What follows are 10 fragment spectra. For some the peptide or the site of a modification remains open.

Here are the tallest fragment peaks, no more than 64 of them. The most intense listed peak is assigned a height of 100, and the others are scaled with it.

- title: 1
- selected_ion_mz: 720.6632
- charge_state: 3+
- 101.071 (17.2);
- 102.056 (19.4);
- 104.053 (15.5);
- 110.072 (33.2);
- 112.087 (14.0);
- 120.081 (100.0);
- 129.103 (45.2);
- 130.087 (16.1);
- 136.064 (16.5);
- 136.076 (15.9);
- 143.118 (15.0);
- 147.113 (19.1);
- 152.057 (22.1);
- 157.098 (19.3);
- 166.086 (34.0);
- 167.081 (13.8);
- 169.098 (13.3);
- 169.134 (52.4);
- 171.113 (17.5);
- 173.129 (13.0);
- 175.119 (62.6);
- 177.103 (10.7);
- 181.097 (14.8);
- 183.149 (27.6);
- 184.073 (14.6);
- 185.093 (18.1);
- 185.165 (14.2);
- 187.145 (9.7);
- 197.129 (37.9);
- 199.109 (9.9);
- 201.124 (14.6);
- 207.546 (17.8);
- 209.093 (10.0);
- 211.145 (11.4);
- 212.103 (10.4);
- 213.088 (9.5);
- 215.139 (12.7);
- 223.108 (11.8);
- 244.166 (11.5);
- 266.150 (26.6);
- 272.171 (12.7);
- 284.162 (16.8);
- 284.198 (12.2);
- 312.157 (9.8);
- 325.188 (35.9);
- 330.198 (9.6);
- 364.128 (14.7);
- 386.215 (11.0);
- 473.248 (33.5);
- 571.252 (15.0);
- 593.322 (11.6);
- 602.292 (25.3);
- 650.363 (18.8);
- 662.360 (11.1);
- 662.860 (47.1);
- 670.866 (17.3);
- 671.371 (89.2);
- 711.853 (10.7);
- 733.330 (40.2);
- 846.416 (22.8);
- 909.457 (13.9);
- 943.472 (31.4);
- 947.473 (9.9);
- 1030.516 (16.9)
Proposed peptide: MDPVQPVS(ph)PVSPLMESPNR
Reliability: moderate
Other candidates: MDPVQPVSPVS(ph)PLMESPNR, very low
These differ only in where the modification sits.
Taxon: Neurospora crassa
Fragment annotation (top candidate): 175.119 [y1], 733.330 [y6], 473.248 [y4], 943.472 [y8], 602.292 [y5], 846.416 [y7], 102.056 [immonium E], 101.071 [immonium Q], 1030.516 [y9], 104.053 [immonium M], 571.252 [b5], 112.087 [immonium R-NH3], 386.215 [y3]

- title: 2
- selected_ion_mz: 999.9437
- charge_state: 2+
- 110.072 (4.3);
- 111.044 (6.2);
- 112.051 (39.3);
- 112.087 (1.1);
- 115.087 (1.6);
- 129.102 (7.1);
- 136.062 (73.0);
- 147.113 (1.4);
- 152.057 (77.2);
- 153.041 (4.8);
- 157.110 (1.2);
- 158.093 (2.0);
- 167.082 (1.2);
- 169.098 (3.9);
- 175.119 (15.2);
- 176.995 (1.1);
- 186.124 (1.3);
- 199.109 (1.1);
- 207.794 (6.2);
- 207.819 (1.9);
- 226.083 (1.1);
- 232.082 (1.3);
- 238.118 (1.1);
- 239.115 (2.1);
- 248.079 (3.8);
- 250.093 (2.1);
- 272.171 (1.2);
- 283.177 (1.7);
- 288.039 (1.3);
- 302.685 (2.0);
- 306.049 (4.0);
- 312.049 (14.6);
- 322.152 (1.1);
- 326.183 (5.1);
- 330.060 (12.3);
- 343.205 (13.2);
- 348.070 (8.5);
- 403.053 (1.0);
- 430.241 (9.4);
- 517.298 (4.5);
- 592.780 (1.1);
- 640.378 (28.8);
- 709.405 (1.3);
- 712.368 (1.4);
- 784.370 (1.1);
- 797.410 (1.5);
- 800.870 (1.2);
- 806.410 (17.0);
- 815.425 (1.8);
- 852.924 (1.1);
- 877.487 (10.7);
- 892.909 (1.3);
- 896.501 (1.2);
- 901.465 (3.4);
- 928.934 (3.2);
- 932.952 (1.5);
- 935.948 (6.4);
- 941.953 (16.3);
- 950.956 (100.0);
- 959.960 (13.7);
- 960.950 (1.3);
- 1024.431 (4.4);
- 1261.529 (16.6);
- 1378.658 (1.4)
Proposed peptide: SSDTSSSSERPAS(ph)PLSPAR
Reliability: very high
Other candidates: none found
Monoisotopic mass: 1997.8691 Da
Mass error: +1.9 ppm
Taxon: Neurospora crassa
Fragment annotation: 950.956 [precursor-H3PO4²⁺], 640.378 [y6], 806.410 [y16-H3PO4²⁺], 1261.529 [b13-H3PO4], 175.119 [y1], 343.205 [y3], 877.487 [y9-H3PO4], 430.241 [y4], 326.183 [y3-NH3], 517.298 [y10-H3PO4²⁺], 158.093 [y1-NH3], 712.368 [y14-H3PO4²⁺], 709.405 [y7-H3PO4], 157.110 [y1-H2O], 112.087 [immonium R-NH3]

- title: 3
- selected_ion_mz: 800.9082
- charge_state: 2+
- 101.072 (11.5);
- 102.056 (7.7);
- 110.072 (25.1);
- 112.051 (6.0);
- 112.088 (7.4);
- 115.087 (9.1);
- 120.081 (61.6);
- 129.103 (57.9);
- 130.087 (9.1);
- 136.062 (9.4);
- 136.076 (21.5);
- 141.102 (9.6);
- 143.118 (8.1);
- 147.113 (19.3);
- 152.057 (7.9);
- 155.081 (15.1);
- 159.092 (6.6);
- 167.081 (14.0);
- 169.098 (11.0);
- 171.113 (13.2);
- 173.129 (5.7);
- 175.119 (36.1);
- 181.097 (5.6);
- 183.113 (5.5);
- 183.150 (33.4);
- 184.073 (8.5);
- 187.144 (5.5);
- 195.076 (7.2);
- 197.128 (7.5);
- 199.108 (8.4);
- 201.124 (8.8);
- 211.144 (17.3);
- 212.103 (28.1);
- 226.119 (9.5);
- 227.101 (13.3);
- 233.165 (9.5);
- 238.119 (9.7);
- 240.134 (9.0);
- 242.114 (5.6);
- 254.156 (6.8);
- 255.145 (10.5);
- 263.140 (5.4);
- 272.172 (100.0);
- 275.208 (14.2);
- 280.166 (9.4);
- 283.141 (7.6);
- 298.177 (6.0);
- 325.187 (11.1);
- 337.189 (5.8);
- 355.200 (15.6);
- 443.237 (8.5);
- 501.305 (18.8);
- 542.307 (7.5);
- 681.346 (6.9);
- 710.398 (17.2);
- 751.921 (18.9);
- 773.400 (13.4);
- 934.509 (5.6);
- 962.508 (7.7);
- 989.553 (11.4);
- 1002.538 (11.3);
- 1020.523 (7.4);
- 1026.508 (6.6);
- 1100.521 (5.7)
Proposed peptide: S(ph)RSSTLIFQPEKK
Reliability: low
Other candidates: SRSS(ph)TLIFQPEKK, very low; SRS(ph)STLIFQPEKK, very low; SRSST(ph)LIFQPEKK, very low
These differ only in where the modification sits.
Taxon: Neurospora crassa
Fragment annotation (top candidate): 120.081 [immonium F], 129.103 [y1-H2O], 147.113 [y1], 751.921 [precursor-H3PO4²⁺], 501.305 [y4], 275.208 [y2], 101.072 [immonium Q], 1002.538 [b9-H3PO4], 130.087 [y1-NH3], 102.056 [immonium E], 112.088 [immonium R-NH3], 1100.521 [b9]

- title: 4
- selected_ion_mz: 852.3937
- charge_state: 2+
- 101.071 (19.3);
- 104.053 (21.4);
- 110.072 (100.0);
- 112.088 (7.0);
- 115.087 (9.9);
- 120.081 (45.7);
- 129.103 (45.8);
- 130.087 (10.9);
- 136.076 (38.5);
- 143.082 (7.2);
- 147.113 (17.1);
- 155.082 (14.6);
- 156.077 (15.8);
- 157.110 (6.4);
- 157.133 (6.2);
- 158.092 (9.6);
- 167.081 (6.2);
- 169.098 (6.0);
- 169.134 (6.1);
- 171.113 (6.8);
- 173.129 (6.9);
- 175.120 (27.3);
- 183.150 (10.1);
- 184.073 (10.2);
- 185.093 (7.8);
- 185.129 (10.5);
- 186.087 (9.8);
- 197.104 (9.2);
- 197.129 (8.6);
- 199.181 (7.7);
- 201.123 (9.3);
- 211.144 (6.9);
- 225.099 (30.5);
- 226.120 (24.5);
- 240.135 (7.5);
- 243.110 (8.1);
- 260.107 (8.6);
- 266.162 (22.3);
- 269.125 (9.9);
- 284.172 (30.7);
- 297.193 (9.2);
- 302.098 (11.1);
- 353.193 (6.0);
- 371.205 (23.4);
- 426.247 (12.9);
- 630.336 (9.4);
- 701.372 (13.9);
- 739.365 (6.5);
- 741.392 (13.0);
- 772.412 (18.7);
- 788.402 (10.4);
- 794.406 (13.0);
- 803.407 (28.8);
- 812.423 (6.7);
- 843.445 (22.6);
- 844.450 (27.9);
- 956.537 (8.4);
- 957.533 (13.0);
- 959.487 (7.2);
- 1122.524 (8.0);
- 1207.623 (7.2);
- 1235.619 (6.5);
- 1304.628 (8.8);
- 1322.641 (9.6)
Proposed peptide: RISS(ph)ISDMSYLSHK
Reliability: low
Other candidates: RISSIS(ph)DMSYLSHK, very low; RIS(ph)SISDMSYLSHK, very low
These differ only in where the modification sits.
Taxon: Neurospora crassa
Fragment annotation (top candidate): 110.072 [immonium H], 129.103 [y1-H2O], 136.076 [immonium Y], 284.172 [y2], 803.407 [precursor-H3PO4²⁺], 371.205 [y3], 266.162 [y2-H2O], 104.053 [immonium M], 147.113 [y1], 741.392 [b7-H3PO4], 426.247 [b4-H3PO4], 130.087 [y1-NH3], 1322.641 [b12-H3PO4], 630.336 [y5-NH3], 1122.524 [b10-H3PO4], 112.088 [immonium R-NH3], 1235.619 [b11-H3PO4], 353.193 [y3-H2O]

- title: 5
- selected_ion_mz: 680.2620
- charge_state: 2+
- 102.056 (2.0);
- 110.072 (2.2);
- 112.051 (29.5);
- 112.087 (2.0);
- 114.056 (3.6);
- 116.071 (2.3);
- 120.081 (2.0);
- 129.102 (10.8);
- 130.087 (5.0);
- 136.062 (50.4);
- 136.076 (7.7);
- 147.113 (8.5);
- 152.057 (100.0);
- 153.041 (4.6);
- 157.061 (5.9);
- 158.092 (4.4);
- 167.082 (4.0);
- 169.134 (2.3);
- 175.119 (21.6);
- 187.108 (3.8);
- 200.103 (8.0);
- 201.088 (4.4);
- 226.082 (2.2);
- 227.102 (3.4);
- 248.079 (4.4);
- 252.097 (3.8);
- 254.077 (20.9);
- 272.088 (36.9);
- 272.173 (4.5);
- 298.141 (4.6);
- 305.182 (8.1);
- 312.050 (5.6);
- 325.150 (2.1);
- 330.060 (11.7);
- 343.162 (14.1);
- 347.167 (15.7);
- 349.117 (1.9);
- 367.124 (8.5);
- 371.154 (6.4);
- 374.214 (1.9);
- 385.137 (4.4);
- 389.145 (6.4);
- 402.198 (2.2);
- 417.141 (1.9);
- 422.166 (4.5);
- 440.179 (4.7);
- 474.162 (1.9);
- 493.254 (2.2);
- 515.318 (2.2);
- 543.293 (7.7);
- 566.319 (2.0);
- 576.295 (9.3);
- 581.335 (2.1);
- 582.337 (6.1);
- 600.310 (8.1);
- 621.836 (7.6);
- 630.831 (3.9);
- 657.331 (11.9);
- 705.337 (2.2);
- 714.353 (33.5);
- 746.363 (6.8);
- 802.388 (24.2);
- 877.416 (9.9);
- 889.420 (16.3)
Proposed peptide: (ac)-ASS(ph)DYGGGPVGDR
Reliability: high
Other candidates: none found
Monoisotopic mass: 1358.5140 Da
Mass error: -3.3 ppm
Taxon: Neurospora crassa
Fragment annotation: 714.353 [y8], 175.119 [y1], 347.167 [y3], 657.331 [y7], 877.416 [y9], 600.310 [y6], 136.076 [immonium Y], 543.293 [y5], 201.088 [b2], 385.137 [b4-H3PO4], 158.092 [y1-NH3], 114.056 [b1], 112.087 [immonium R-NH3]

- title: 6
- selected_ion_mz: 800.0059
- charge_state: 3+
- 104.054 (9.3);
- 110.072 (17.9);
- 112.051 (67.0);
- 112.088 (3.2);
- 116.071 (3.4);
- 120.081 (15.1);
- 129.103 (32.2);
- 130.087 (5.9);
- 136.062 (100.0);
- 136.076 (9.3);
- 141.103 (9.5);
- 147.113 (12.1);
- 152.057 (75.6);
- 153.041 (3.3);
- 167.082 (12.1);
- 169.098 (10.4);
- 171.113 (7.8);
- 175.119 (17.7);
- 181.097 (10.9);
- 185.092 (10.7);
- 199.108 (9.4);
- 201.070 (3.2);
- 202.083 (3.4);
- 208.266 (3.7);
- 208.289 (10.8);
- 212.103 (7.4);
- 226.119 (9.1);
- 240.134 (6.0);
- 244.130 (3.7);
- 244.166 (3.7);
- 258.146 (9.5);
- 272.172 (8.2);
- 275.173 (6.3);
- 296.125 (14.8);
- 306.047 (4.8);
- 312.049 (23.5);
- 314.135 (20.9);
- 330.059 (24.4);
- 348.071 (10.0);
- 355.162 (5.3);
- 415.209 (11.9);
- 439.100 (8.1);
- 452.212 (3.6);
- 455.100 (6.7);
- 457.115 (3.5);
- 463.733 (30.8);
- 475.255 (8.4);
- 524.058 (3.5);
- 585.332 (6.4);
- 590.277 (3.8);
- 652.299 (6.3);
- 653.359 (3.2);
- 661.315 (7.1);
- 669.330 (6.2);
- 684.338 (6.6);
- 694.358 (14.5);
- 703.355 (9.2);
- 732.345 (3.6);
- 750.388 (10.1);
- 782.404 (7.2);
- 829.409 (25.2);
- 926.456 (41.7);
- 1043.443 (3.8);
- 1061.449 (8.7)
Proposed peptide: MSPNPEHGAS(ph)APTDPPAADAEQK
Reliability: low
Other candidates: MS(ph)PNPEHGASAPTDPPAADAEQK, very low; MSPNPEHGASAPT(ph)DPPAADAEQK, very low
These differ only in where the modification sits.
Taxon: Neurospora crassa
Fragment annotation (top candidate): 926.456 [y9], 129.103 [y1-H2O], 463.733 [y9²⁺], 829.409 [y8], 314.135 [PTD internal], 110.072 [immonium H], 296.125 [PTD-H2O internal], 147.113 [y1], 415.209 [y8²⁺], 258.146 [y2-NH3], 104.054 [immonium M], 1061.449 [b11-H3PO4], 475.255 [y4], 661.315 [y6], 275.173 [y2], 240.134 [PAA internal], 130.087 [y1-NH3], 355.162 [PAAD internal], 590.277 [y5], 452.212 [PPAAD internal], 732.345 [y7], 201.070 [b2-H2O]

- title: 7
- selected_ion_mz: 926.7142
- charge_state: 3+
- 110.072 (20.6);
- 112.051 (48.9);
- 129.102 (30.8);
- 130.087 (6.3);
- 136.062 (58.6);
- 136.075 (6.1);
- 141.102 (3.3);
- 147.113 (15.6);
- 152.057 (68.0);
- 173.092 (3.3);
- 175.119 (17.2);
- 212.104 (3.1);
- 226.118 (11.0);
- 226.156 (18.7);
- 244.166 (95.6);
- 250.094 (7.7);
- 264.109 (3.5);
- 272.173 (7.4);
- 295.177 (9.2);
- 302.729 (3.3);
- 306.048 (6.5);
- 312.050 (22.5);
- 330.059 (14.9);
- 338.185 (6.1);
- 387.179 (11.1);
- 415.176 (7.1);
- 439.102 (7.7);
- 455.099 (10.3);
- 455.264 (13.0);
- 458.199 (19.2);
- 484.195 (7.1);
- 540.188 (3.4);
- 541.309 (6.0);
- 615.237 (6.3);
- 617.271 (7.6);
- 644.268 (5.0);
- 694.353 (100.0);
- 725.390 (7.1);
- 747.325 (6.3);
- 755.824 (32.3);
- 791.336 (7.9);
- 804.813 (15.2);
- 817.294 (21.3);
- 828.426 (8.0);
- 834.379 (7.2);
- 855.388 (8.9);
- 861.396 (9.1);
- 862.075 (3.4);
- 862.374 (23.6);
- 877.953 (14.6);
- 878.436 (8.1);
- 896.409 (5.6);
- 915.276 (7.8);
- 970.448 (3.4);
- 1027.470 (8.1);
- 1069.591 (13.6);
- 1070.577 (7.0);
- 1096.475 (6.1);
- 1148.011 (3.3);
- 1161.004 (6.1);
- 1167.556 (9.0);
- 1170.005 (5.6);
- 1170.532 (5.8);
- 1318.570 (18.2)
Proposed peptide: RGEDGEFAPSSANPS(ph)KPTSEAGS(ph)DPK
Reliability: very low
Other candidates: RGEDGEFAPSSANPS(ph)KPTS(ph)EAGSDPK, very low; RGEDGEFAPSSANPS(ph)KPT(ph)SEAGSDPK, very low
These differ only in where the modification sits.
Fragment annotation (top candidate): 244.166 [y2], 129.102 [y1-H2O], 862.374 [b8], 458.199 [b4], 226.156 [y2-H2O], 1318.570 [b13], 147.113 [y1], 855.388 [b17-H3PO4²⁺], 791.336 [b7], 834.379 [a8], 130.087 [y1-NH3], 644.268 [b6], 970.448 [y10-H3PO4]

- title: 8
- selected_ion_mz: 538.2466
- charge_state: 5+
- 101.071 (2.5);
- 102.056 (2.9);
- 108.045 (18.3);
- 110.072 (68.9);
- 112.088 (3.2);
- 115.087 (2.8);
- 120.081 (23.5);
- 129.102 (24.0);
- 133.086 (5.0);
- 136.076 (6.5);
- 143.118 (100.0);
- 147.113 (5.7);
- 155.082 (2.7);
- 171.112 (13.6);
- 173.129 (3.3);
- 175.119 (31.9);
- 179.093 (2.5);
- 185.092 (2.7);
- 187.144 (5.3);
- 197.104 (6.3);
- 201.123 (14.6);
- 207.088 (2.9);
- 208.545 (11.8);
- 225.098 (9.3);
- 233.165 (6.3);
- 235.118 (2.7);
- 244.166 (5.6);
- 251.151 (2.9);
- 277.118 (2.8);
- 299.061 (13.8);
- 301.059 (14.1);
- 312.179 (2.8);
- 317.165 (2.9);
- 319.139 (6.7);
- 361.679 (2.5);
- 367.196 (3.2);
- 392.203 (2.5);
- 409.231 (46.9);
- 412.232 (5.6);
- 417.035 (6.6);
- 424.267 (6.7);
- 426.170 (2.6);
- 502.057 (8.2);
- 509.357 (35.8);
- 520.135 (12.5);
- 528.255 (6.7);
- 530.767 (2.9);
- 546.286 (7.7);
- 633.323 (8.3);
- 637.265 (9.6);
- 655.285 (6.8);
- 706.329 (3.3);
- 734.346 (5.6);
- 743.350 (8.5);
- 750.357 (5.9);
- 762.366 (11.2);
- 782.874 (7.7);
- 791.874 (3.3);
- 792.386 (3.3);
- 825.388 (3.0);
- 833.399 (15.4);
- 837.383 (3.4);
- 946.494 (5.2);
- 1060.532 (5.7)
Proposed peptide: GLGSSHGQTLS(ph)PGGSSHNLAESHPHR
Reliability: moderate
Other candidates: GLGSSHGQTLSPGGS(ph)SHNLAESHPHR, very low; GLGSSHGQTLSPGGSS(ph)HNLAESHPHR, very low
These differ only in where the modification sits.
Taxon: Neurospora crassa
Fragment annotation (top candidate): 143.118 [a2], 110.072 [immonium H], 409.231 [y3], 175.119 [y1], 833.399 [y7], 171.112 [b2], 762.366 [y6], 225.098 [SH internal], 743.350 [y14²⁺], 633.323 [y5], 782.874 [y15-H2O²⁺], 546.286 [y4], 528.255 [y15³⁺], 197.104 [SH-CO internal], 1060.532 [y9], 734.346 [y14-H2O²⁺], 946.494 [y8], 706.329 [b8-H2O], 791.874 [y15²⁺], 112.088 [immonium R-NH3], 825.388 [b9], 317.165 [y5²⁺], 530.767 [y9²⁺], 207.088 [SH-H2O internal], 102.056 [immonium E], 312.179 [y2], 235.118 [HP internal], 155.082 [PG internal], 426.170 [SSHN internal], 392.203 [y3-NH3], 101.071 [immonium Q]

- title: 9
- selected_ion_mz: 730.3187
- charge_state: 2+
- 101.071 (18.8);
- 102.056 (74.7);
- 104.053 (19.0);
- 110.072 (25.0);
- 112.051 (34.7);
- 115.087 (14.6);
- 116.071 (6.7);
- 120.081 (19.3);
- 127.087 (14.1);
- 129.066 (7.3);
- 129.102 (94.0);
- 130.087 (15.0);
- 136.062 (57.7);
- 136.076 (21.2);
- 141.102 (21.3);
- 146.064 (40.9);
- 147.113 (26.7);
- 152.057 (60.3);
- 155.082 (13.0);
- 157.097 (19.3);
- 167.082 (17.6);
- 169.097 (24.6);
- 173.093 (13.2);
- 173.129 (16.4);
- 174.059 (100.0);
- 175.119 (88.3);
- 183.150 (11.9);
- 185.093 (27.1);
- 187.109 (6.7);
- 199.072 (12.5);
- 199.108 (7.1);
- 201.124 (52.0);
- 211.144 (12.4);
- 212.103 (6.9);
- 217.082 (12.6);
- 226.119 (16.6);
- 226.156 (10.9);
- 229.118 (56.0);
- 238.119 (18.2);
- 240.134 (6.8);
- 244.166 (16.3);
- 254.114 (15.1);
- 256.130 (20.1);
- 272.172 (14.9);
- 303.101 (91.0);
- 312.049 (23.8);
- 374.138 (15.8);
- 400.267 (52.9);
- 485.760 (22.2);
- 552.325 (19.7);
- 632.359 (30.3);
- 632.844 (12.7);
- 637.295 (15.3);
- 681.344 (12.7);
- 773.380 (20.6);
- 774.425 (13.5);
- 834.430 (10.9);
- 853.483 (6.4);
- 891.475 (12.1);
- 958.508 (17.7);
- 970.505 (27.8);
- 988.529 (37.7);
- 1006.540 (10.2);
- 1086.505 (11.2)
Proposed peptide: (ac)-MEAPSSFST(ph)PKR
Reliability: low
Other candidates: (ac)-MEAPSSFS(ph)TPKR, very low; (ac)-MEAPS(ph)SFSTPKR, very low; (ac)-MEAPSS(ph)FSTPKR, very low
These differ only in where the modification sits.
Taxon: Neurospora crassa
Fragment annotation (top candidate): 174.059 [b1], 303.101 [b2], 175.119 [y1], 102.056 [immonium E], 400.267 [y3], 146.064 [a1], 988.529 [y9-H3PO4], 256.130 [APS internal], 120.081 [immonium F], 104.053 [immonium M], 238.119 [APS-H2O internal], 374.138 [b3], 891.475 [y8-H3PO4], 1086.505 [y9]

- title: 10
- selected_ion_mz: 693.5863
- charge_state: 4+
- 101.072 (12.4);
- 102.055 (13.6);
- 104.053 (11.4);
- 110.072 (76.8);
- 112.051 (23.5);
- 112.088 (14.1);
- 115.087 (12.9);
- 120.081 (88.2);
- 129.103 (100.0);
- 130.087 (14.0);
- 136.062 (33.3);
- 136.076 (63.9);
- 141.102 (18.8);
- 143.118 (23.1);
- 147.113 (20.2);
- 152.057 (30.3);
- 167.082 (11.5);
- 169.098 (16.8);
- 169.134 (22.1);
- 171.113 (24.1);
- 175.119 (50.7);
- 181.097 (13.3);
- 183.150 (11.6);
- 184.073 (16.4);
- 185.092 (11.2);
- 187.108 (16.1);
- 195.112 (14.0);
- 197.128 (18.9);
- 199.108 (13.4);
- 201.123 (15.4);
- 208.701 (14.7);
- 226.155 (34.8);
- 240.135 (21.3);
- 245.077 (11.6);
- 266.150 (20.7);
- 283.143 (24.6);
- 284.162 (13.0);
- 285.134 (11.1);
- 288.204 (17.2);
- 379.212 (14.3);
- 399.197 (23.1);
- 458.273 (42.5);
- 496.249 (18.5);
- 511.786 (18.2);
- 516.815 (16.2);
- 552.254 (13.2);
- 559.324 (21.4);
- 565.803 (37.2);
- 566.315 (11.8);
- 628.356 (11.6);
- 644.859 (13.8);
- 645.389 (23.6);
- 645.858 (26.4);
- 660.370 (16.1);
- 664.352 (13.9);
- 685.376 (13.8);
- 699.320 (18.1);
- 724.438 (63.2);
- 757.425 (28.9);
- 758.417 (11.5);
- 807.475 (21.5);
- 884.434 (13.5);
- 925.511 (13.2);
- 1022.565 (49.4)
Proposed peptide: SGKGS(ph)PPSSVSPVSMHFPPAPTTPVSR
Reliability: low
Other candidates: SGKGSPPSSVS(ph)PVSMHFPPAPTTPVSR, very low; S(ph)GKGSPPSSVSPVSMHFPPAPTTPVSR, very low
These differ only in where the modification sits.
Fragment annotation (top candidate): 120.081 [immonium F], 110.072 [immonium H], 175.119 [y1], 1022.565 [y10], 458.273 [y4], 757.425 [y7], 399.197 [b5-H3PO4], 559.324 [y5], 266.150 [PPA internal], 496.249 [b6-H3PO4], 511.786 [y10²⁺], 660.370 [y6], 379.212 [y7²⁺], 112.088 [immonium R-NH3], 925.511 [y9], 284.162 [VSP internal], 104.053 [immonium M]

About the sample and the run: Species: Neurospora crassa. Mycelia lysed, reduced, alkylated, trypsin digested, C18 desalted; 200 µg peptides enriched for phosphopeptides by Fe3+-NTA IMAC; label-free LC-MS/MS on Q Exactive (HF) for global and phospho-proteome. Proteolytic enzyme: trypsin.